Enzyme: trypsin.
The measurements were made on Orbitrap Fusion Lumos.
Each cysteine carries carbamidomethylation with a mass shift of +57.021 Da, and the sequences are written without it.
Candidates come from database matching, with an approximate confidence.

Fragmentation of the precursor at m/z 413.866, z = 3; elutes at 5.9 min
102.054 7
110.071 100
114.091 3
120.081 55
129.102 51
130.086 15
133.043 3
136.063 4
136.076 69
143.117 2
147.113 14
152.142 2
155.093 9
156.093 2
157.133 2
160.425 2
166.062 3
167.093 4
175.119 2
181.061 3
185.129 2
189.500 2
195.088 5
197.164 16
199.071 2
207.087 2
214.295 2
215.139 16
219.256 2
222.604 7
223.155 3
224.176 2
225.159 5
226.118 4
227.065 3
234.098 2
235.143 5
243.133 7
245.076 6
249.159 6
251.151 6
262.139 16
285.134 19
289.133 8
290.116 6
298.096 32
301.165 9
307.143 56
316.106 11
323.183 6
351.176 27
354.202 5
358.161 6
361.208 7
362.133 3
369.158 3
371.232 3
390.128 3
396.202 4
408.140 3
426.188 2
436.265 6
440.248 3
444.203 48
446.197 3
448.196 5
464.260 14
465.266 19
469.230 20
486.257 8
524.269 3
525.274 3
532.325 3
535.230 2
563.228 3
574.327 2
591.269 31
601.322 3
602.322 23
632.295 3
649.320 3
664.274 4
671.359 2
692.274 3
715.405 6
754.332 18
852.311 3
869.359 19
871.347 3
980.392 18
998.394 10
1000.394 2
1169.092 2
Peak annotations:
147.113: y1
307.143: y2
444.203: y3
222.604: y3++
591.269: y4
754.332: y5
869.359: y6
998.394: y7
371.232: b3
486.257: b4
649.320: b5
129.102: y1-H2O
130.086: y1-NH3
289.133: y2-H2O
290.116: y2-NH3
426.188: y3-H2O
369.158: y5-NH3++
980.392: y7-H2O
224.176: b2-H2O
225.159: b2-NH3
354.202: b3-NH3
469.230: b4-NH3
632.295: b5-NH3
215.139: int(IE-CO)
227.065: int(ED-H2O)
243.133: int(IE)
245.076: int(ED)
285.134: int(FH)
298.096: int(HC)
358.161: int(IED)
390.128: int(EDY-H2O)
408.140: int(EDY)
448.196: int(YFH)
563.228: int(DYFH)
102.054: imm E
110.071: imm H
120.081: imm F
133.043: imm C(cam)
136.076: imm Y
Suggested sequence: KIEDYFHCK 99%
Mods: only the fixed ones
Calculated mass: 1238.5754 Da
Bond coverage: 7 of 8
Precursor neutral mass: 1238.576 Da